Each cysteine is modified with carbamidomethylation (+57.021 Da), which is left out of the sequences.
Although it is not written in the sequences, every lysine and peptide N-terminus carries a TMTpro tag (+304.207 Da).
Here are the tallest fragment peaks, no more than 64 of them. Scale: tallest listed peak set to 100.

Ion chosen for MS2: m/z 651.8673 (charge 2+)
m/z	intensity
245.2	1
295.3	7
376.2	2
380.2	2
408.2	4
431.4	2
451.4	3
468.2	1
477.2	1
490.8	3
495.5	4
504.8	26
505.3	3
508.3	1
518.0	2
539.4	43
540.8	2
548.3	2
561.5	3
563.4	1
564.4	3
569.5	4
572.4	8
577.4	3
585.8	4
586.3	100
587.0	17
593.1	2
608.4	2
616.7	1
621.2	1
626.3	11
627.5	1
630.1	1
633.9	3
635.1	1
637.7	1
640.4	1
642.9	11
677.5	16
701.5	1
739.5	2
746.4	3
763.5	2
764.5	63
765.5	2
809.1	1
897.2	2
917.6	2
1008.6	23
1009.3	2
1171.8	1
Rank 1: AYFLDGSLL, toss-up, 55%
Precursor neutral mass: 1301.720 Da
Fragment ions: 764.5 = y7 | 376.2 = b1 | 539.4 = b2 | 746.4 = y7-H2O | 642.9 = parent-H2O^2 | 765.5 = y7+i

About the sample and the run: The sample under study is from Mus musculus. Sample conditions: material: retina; mixed conditions: nine mouse strains at 4, 12 and 18 months, both sexes, plus pooled carrier channel. The protein sample was treated with trypsin for digestion. Instrument: Orbitrap Eclipse, CID. MS2 resolution: low (0.5 m/z tolerance).